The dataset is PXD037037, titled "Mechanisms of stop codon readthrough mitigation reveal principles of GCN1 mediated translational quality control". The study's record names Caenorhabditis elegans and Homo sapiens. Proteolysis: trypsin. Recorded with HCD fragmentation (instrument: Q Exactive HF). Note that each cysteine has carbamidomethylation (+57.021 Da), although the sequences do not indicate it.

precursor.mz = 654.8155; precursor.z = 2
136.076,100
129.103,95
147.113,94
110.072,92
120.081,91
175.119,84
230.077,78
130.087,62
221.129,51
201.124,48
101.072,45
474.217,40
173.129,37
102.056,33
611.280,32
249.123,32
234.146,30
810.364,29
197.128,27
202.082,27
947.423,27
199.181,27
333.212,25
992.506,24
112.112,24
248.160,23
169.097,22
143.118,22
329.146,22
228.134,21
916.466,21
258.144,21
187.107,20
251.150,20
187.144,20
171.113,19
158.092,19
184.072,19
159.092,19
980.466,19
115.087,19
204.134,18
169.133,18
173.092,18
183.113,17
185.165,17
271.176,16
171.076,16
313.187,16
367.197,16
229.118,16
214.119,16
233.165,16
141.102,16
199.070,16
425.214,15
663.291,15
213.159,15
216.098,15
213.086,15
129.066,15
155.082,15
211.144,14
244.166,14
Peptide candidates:
* TFLHFDEQSGK | 0.99
Modified residues: none | Elemental formula: C59H85N15O19 | Calculated mass: 1307.6146 Da | Error: +1.4 ppm | Bond coverage: 6 of 10 | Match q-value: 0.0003 | Protein's organism: Caenorhabditis elegans | Neutral mass: 1307.616 Da | Residues whose order the peaks leave open: T1-F2, D6-S9
Peak identities:
immonium Q: 101.072
immonium E: 102.056
immonium H: 110.072
immonium F: 120.081
y1-H2O: 129.103
y1-NH3: 130.087
y1: 147.113
y2-NH3: 187.107
y2: 204.134
a2: 221.129
b2: 249.123
y8++: 474.217
y6: 663.291
y7: 810.364
y8: 947.423